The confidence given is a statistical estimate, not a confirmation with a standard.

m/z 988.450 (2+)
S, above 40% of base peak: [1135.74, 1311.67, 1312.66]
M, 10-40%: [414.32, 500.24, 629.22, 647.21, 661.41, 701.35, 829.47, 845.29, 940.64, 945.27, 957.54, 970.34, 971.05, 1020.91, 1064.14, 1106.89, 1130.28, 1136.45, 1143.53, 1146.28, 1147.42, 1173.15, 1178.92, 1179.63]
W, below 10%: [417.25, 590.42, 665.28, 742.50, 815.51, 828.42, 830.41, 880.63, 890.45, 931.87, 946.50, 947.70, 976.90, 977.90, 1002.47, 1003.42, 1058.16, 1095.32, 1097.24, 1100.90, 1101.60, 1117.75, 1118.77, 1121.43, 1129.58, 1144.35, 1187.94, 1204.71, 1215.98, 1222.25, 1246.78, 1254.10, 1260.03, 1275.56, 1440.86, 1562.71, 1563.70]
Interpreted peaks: 414.32: y4, 701.35: y7 +GTE, 829.47: y9 +GA, 957.54: y10 +Q, 1143.53: y11 +W, 1311.67: y13 +PA, 1440.86: y14 +E, 880.63: y17^2+ +AM(ox)T, 665.28: b6, 1147.42: b10, 1275.56: b12 +GA, 1562.71: b15 +GTE, 417.25: b4-H2O, 647.21: b6-H2O, 1129.58: b10-H2O, 830.41: y9 M+1, 1144.35: y11 M+1, 1312.66: y13 M+1, 1563.70: b15 M+1
Interpretation: ESAM(ox)TEPAWQGAGTEPGLK [0.90]
Modified residues: oxidation on M4; Intensity explained: 40%; Cleavages seen: 8 of 18; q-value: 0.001; Neutral mass: 1974.885 Da

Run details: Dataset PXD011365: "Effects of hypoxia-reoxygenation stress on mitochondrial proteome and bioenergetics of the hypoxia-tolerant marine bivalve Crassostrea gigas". The biological source of the sample is Magallana gigas. Sample conditions: material: gill mitochondria; extract: phosphoprotein-enriched mitochondrial proteins. The peptides come from proteins digested with trypsin. Method used for fragmentation: CID. Fragment tolerance: 0.5 m/z.